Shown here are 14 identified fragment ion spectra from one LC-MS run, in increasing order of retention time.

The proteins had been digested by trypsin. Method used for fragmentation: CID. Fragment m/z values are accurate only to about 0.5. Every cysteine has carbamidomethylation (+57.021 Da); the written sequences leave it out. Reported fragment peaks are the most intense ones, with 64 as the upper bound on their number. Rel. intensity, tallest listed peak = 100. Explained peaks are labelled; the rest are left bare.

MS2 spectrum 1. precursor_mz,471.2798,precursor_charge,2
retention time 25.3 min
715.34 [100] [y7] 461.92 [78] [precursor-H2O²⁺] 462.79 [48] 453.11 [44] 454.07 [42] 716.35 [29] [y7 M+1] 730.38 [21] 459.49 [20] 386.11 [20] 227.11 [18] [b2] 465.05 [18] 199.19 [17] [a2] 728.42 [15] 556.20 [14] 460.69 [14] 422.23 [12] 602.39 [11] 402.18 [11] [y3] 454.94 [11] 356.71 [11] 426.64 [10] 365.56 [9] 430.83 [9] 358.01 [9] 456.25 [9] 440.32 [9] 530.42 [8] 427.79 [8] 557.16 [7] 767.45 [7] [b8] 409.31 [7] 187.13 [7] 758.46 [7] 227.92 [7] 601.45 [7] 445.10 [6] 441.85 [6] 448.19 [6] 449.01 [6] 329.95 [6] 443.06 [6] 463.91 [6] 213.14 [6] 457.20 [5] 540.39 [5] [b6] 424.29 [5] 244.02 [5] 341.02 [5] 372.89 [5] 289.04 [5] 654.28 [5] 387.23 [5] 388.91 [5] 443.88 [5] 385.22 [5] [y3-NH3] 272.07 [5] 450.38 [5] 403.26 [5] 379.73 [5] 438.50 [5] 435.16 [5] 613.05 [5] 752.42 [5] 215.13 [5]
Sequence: LLGGAQQVR
Conf.: very strong
Not ruled out: -
Bond coverage: 3 of 8
Observed mass: 940.545 Da

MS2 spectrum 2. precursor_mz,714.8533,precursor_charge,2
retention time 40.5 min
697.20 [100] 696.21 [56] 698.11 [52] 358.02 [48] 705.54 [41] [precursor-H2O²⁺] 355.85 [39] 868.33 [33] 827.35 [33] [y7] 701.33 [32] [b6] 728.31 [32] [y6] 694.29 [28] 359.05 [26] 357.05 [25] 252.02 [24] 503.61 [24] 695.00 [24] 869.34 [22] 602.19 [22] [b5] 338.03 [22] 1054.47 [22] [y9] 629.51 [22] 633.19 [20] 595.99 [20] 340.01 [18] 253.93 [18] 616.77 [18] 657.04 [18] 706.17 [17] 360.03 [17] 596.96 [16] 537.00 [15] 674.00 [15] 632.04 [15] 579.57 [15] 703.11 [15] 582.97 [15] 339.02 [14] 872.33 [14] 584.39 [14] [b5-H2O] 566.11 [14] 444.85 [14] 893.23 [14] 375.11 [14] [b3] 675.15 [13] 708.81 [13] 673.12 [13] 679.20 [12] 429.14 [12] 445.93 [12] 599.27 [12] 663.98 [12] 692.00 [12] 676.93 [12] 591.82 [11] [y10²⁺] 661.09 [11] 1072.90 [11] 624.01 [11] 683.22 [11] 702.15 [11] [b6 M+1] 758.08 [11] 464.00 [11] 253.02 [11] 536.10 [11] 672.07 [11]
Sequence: FVQQVVSEDYSK
Conf.: strong
Not ruled out: -
Bond coverage: 4 of 11
Observed mass: 1427.692 Da

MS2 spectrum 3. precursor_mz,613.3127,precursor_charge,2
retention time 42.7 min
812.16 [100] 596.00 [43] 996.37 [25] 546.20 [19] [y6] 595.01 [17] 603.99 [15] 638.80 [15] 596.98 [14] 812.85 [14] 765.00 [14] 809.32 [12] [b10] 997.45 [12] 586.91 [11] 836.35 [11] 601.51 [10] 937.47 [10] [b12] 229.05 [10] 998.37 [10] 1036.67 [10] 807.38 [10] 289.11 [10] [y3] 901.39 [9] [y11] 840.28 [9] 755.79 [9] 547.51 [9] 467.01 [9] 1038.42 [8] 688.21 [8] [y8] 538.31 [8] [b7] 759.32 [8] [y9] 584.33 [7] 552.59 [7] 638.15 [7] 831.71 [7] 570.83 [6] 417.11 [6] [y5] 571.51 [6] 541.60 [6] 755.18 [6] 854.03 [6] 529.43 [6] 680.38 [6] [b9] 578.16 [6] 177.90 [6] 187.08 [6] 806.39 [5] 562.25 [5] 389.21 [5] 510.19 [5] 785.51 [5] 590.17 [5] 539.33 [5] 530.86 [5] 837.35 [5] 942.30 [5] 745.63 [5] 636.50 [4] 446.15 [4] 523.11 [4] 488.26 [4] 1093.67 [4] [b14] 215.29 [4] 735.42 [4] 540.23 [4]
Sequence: GPAVAAAAAEGAVGN
Conf.: very strong
Not ruled out: -
Bond coverage: 7 of 14
Observed mass: 1224.611 Da

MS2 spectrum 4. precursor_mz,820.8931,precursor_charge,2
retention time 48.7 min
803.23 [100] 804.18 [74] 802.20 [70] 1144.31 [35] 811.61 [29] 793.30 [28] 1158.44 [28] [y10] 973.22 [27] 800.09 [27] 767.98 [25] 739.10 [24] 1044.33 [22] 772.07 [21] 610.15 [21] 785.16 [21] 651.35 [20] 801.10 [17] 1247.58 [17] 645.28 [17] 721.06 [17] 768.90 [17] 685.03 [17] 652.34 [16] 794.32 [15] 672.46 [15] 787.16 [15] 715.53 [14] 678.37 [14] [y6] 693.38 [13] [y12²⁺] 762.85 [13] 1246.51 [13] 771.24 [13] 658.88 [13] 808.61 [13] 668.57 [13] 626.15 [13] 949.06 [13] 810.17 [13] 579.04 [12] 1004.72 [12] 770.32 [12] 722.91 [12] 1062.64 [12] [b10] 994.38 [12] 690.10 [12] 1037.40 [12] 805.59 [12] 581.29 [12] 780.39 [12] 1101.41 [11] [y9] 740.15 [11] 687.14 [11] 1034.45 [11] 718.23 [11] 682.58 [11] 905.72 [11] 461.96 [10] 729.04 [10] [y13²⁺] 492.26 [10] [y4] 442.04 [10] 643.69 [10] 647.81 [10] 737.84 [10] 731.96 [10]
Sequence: LAAVQGYEMVSTDEK
Conf.: strong
Not ruled out: -
Bond coverage: 7 of 14
Observed mass: 1639.772 Da

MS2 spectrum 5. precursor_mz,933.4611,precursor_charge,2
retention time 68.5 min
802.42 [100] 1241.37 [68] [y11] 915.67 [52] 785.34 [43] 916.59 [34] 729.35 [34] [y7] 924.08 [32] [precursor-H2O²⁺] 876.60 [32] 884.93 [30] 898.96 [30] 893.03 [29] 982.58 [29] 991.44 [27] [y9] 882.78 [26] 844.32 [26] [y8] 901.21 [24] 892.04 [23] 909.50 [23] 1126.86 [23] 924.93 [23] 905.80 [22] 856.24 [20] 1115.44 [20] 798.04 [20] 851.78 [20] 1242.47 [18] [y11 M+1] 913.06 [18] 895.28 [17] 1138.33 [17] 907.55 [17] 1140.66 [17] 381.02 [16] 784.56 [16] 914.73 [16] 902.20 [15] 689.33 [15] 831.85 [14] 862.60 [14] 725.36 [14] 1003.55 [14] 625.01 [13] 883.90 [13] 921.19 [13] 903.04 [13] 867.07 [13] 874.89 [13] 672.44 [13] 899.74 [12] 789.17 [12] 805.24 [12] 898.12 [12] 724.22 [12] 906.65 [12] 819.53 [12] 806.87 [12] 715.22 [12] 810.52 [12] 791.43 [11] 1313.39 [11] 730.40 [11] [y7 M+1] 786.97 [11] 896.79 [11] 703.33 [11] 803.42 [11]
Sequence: LPEATLSYFDAPDGELK
Conf.: strong
Not ruled out: -
Bond coverage: 4 of 16
Observed mass: 1864.908 Da

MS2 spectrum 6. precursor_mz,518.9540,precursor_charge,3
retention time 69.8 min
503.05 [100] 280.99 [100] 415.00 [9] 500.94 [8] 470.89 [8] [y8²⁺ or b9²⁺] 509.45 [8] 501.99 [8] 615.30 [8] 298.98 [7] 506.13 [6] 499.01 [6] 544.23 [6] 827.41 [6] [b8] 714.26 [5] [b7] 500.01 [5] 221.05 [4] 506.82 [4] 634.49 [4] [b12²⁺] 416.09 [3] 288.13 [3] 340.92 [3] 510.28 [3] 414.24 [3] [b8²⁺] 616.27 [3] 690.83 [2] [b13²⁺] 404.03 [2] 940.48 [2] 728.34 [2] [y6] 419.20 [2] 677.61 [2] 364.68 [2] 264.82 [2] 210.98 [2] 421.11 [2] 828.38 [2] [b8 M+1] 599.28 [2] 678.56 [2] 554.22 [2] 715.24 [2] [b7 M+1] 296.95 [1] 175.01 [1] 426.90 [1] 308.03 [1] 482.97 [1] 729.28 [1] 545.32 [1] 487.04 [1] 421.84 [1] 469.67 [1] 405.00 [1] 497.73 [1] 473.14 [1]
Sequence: AEDLDAVLLAQQLR
Conf.: strong
Not ruled out: -
Bond coverage: 4 of 13
Observed mass: 1553.840 Da

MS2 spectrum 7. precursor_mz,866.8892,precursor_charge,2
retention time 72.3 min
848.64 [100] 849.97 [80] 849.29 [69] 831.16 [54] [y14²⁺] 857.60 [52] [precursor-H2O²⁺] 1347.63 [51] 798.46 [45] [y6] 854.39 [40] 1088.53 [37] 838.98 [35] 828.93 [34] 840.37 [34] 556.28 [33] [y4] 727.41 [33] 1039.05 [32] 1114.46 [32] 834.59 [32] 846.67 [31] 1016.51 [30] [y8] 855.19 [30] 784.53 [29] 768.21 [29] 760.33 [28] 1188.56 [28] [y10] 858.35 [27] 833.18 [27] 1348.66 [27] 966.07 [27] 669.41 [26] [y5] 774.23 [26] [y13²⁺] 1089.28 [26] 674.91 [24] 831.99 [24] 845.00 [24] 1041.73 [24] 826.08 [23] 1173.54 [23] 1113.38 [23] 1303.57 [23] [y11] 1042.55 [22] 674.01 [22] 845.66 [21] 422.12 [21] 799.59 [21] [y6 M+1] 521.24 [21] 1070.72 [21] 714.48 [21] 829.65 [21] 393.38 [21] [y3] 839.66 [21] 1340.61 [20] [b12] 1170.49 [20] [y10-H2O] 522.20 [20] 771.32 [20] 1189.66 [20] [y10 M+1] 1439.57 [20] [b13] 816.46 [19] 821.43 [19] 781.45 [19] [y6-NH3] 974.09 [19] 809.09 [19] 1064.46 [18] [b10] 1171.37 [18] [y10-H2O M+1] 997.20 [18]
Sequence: ANDEDGDFAELYVFK
Conf.: very strong
Not ruled out: -
Bond coverage: 10 of 14
Observed mass: 1731.764 Da

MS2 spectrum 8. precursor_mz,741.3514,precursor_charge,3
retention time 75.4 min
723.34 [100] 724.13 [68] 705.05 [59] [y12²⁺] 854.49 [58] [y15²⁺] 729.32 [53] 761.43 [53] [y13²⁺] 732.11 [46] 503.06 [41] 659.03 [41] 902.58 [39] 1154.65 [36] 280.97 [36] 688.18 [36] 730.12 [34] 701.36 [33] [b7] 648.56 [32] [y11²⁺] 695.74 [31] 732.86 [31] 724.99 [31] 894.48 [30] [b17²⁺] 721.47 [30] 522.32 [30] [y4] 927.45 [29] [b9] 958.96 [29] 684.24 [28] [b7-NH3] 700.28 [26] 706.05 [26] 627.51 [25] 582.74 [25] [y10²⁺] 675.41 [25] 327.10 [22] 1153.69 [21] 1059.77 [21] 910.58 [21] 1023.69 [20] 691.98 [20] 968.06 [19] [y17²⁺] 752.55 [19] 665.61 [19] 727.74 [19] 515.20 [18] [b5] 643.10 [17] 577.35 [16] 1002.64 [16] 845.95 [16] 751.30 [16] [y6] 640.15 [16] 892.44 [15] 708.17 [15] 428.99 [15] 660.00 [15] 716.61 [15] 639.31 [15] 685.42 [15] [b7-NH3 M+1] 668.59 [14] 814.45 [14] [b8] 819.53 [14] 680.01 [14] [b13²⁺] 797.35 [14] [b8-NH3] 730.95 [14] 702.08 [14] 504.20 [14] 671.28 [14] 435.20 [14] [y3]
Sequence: SAENLGELLMGDQIDNSPYR
Conf.: very strong
Not ruled out: -
Bond coverage: 10 of 19
Observed mass: 2221.032 Da

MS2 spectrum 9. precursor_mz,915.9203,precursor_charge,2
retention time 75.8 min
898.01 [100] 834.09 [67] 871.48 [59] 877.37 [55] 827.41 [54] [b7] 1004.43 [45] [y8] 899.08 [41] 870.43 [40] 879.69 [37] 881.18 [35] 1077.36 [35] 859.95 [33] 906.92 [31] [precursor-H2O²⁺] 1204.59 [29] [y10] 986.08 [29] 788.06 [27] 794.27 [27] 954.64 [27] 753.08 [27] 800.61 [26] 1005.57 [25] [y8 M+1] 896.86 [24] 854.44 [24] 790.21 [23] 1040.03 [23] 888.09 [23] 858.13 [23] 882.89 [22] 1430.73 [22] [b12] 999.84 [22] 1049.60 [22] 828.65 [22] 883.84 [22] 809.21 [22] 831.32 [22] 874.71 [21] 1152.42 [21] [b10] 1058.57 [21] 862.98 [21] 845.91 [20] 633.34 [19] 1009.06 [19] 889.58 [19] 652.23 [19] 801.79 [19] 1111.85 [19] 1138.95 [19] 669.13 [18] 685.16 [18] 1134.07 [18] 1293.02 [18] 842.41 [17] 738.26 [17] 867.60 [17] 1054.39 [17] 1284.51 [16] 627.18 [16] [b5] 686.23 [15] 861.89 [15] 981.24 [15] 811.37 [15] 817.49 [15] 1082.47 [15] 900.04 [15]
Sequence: DPEVWAEPEVFMPER
Conf.: strong
Not ruled out: -
Bond coverage: 4 of 14
Observed mass: 1829.826 Da

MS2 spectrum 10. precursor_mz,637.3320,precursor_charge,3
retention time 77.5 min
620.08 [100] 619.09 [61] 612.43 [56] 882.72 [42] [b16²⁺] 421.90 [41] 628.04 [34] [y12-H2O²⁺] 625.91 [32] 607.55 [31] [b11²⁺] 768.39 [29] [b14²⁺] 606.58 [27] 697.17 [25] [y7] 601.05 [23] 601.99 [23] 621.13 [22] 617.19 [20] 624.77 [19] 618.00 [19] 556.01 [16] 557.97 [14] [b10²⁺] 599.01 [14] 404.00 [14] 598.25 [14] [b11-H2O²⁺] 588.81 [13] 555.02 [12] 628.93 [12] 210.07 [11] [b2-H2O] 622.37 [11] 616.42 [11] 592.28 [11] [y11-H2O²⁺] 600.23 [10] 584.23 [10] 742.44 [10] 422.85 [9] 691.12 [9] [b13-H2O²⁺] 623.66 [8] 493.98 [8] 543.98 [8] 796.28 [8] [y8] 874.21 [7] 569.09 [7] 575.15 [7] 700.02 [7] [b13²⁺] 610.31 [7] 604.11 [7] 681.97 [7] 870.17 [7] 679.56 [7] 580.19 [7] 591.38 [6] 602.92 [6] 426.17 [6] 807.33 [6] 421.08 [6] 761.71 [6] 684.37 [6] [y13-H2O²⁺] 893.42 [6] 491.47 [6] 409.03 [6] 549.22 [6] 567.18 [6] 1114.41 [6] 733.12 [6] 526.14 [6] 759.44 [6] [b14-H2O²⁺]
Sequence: INSLPLAIEYVANHPMAG
Conf.: strong
Not ruled out: -
Bond coverage: 5 of 17
Observed mass: 1908.974 Da

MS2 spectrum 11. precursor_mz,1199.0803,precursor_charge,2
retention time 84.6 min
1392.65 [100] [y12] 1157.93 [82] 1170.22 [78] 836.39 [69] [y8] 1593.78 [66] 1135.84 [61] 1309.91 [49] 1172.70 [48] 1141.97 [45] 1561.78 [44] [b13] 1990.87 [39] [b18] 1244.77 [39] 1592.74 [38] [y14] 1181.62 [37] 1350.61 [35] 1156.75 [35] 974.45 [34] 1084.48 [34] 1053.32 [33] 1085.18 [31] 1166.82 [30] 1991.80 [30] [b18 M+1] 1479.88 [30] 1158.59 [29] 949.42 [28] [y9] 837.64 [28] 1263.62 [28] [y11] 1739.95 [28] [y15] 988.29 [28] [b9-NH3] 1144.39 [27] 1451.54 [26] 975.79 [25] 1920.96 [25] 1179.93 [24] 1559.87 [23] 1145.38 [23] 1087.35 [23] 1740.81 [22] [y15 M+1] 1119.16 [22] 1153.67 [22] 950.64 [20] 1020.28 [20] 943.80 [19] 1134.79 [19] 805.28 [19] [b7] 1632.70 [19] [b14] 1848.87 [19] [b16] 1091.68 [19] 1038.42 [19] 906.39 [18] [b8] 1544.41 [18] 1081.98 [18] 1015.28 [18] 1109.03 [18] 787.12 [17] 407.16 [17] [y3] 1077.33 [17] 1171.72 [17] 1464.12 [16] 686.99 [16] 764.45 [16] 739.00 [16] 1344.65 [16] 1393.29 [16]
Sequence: GCAQQLFTVEQWLATDAAPYK
Conf.: very strong
Not ruled out: -
Bond coverage: 10 of 20
Observed mass: 2396.146 Da

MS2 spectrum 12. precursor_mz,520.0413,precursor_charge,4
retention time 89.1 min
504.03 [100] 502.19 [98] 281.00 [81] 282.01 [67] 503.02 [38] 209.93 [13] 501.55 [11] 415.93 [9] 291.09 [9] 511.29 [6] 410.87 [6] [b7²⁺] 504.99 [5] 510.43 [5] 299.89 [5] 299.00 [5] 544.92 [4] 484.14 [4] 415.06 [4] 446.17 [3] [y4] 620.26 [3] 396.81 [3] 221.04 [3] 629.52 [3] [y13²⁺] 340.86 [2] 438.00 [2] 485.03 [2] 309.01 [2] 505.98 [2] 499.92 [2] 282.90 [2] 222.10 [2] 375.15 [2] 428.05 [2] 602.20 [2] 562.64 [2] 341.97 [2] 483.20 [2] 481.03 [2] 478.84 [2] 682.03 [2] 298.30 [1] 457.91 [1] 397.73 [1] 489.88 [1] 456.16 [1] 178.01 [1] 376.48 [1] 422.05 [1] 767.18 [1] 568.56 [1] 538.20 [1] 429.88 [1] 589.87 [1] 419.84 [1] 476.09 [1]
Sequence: FHPLDPLSAAEIAVAVATVR
Conf.: strong
Not ruled out: -
Bond coverage: 2 of 19
Observed mass: 2076.136 Da

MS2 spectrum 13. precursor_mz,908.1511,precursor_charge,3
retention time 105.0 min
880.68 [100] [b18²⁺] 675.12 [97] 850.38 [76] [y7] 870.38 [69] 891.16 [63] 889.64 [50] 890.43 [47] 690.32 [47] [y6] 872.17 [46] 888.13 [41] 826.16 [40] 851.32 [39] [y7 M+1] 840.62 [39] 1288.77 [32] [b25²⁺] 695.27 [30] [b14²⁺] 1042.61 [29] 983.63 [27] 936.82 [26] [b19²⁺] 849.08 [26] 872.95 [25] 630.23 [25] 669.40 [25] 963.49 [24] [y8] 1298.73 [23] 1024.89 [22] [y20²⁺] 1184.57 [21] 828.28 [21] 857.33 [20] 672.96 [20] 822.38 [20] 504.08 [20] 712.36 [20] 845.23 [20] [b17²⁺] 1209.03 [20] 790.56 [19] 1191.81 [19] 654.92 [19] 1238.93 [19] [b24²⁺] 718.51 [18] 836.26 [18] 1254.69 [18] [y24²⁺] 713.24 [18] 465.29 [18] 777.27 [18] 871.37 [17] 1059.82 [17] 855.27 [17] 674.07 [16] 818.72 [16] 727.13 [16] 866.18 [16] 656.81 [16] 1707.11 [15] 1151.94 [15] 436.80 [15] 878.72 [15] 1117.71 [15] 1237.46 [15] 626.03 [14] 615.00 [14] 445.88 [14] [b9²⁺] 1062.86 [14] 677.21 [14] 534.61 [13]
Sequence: TLIYLAGSASAEVIADIALCPFEAVK
Conf.: strong
Not ruled out: -
Bond coverage: 10 of 25
Observed mass: 2721.431 Da

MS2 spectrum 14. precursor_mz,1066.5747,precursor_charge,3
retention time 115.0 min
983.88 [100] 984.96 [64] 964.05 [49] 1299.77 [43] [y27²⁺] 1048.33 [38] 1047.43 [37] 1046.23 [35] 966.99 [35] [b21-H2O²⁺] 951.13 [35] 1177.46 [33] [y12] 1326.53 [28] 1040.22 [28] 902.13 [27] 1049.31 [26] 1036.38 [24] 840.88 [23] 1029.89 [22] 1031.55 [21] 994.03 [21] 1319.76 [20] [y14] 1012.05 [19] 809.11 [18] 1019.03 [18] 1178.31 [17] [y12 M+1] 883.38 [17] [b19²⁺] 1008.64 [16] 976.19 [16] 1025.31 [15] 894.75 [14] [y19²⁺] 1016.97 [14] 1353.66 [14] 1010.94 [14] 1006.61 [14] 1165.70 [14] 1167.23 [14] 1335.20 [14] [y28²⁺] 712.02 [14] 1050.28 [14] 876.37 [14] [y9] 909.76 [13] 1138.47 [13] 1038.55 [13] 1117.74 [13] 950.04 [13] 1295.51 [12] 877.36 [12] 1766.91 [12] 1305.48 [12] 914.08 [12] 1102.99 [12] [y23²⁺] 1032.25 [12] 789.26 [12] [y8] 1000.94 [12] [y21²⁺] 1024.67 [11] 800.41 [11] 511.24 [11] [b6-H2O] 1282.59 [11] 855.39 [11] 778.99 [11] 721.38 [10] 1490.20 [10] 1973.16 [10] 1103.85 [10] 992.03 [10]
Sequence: GSLGTIAPIAIGFIVGANILAAGPFSGGSMNPAR
Conf.: strong
Not ruled out: -
Bond coverage: 10 of 33
Observed mass: 3196.702 Da